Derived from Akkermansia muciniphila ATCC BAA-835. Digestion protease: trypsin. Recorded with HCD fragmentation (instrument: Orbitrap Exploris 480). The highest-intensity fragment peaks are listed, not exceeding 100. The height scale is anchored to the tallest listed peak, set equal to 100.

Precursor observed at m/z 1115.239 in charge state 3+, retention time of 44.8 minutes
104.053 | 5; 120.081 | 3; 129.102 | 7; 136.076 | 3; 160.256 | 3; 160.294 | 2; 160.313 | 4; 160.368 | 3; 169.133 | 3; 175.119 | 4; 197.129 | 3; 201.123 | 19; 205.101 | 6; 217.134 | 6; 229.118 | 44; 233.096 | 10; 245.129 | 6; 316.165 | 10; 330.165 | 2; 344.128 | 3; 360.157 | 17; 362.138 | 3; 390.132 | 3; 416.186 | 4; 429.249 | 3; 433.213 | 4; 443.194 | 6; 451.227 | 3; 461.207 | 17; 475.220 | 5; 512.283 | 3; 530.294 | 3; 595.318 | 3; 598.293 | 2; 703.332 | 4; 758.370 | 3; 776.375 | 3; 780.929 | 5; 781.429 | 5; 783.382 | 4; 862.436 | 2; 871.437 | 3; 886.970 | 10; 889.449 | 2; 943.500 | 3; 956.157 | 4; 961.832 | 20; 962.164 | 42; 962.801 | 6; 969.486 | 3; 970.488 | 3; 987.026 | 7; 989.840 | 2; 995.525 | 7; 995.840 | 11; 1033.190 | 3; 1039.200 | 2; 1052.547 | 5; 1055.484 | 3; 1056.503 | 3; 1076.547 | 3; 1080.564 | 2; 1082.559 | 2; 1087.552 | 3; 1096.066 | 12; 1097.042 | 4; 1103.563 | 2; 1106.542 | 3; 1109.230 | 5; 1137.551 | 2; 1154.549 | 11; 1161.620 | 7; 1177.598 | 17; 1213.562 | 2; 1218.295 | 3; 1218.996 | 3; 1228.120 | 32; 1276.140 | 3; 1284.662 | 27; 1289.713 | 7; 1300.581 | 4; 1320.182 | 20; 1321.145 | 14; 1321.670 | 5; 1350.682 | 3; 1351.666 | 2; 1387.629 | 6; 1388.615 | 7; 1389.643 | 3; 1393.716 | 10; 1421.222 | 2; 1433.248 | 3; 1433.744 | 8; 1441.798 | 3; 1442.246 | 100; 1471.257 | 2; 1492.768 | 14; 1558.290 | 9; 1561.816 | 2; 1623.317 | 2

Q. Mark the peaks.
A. imm. M at 104.053, imm. F at 120.081, imm. Y at 136.076, y1 at 175.119, a2 at 201.123, int(MT-CO) at 205.101, int(PF-CO) at 217.134, b2 at 229.118, int(MT) at 233.096, int(PF) at 245.129, int(PFA) at 316.165, int(ELS) at 330.165, int(EMT-H2O) at 344.128, b3 at 360.157, int(EMT) at 362.138, int(PFAL) at 429.249, a4 at 433.213, b4-H2O at 443.194, b4 at 461.207, y5 at 595.318, b7 at 776.375, y13 2+ at 780.929, y13 2+ isotope at 781.429, b8-H2O at 871.437, y15 2+ at 886.970, b8 at 889.449, y16 2+ at 943.500, y17 2+ at 987.026, y18 2+ at 1052.547, y19-NH3 2+ at 1087.552, y19 2+ at 1096.066, parent-H2O 3+ at 1109.230, y10 at 1161.620, y20 2+ at 1177.598, y21 2+ at 1228.120, y22-NH3 2+ at 1276.140, y22 2+ at 1284.662, y11 at 1289.713, y23 2+ at 1320.182, y24 2+ at 1393.716, y25-H2O 2+ at 1433.248, y25-NH3 2+ at 1433.744, y25 2+ at 1442.246, y26 2+ at 1492.768, y27 2+ at 1558.290

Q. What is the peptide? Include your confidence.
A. VEMTPFALTYSMSLPDRDKPLLNELSGYR - fairly high

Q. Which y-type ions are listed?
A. y1, y5, y10, y11, y13, y15, y16, y17, y18, y19, y20, y21, y22, y23, y24, y25, y26 and y27.

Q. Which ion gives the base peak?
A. m/z 1442.246 = y25 2+; the last 25 residues (PFALTYSMSLPDRDKPLLNELSGYR), charge 2+.

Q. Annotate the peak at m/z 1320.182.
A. Assignment for m/z 1320.182: y23 2+, i.e. the last 23 residues (ALTYSMSLPDRDKPLLNELSGYR), charge 2+.

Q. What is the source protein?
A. ATP-dependent zinc metalloprotease FtsH (ftsH, B2UMY1), residues 101 to 129.